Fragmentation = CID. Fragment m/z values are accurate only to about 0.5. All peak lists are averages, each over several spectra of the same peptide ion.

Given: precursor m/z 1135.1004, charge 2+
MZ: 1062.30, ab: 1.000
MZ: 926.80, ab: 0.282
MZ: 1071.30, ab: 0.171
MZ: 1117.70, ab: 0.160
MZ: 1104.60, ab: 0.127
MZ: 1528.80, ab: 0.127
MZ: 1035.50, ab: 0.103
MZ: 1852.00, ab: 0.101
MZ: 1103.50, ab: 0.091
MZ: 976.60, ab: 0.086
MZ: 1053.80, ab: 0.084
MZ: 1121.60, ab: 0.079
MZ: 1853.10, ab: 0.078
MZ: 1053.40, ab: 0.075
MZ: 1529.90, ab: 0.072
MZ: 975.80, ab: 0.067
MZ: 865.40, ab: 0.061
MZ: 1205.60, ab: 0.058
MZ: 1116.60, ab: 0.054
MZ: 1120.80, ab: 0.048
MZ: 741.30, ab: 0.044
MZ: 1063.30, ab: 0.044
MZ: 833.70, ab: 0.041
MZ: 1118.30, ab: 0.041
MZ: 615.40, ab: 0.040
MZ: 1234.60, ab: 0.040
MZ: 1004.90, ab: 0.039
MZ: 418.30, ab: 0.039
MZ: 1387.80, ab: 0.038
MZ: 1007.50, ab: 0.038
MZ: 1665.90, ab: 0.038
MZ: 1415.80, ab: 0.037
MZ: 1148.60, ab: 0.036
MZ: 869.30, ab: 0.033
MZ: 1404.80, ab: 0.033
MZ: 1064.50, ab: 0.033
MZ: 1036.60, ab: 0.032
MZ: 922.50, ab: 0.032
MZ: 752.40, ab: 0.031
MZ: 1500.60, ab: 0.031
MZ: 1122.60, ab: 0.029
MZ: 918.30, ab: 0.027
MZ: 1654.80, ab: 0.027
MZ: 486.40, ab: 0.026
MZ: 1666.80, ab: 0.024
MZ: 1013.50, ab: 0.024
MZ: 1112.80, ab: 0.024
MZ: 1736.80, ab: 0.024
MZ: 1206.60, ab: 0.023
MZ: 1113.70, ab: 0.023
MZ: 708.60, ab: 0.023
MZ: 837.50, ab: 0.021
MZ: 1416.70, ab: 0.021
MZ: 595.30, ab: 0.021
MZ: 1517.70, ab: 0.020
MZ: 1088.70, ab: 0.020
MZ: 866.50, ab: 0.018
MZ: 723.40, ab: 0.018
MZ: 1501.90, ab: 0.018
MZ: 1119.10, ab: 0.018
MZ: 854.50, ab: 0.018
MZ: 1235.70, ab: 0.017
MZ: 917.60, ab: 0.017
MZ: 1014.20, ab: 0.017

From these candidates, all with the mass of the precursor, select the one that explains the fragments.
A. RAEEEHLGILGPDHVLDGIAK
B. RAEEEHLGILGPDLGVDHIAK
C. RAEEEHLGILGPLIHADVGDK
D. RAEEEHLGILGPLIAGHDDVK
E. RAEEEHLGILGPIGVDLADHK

Best fit: C

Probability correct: 0.99
Ion assignments:
y4+ 418.30
b5+ 615.40
y7-H2O+ 723.40
y7+ 741.30
b6+ 752.40
y8+ 854.50
b7+ 865.40
b7+ isotope 866.50
b8+ 922.50
b17++ 926.80
a9+ 1007.50
b9+ 1035.50
b9+ isotope 1036.60
b20++ 1062.30
y11-H2O+ 1103.50
y11-NH3+ 1104.60
y11+ 1121.60
y11+ isotope 1122.60
b10+ 1148.60
b11+ 1205.60
b11+ isotope 1206.60
y12+ 1234.60
y12+ isotope 1235.70
y14+ 1404.80
b13+ 1415.80
b13+ isotope 1416.70
b14+ 1528.80
b14+ isotope 1529.90
y16+ 1654.80
b15+ 1665.90
b15+ isotope 1666.80
b16+ 1736.80
b17+ 1852.00
b17+ isotope 1853.10